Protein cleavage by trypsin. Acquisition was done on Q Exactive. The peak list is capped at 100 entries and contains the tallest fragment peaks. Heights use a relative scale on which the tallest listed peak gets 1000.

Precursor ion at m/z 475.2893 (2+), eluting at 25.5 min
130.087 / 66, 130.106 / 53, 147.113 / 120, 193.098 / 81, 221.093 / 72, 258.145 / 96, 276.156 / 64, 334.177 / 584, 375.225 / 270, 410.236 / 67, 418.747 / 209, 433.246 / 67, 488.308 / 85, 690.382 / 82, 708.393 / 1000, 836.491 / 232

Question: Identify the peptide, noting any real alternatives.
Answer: IKGYIVEK
Est. probability: 95%
Close rivals: IKGYVIEK 5%
Another sequence also explains some of the peaks.

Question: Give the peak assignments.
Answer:
130.087  y1-NH3
147.113  y1
193.098  internal GY-CO
221.093  internal GY
258.145  y2-H2O
276.156  y2
334.177  internal GYI
375.225  y3
410.236  y7-NH3(2+)
418.747  y7(2+)
433.246  internal GYIV
488.308  y4
690.382  y6-H2O
708.393  y6
836.491  y7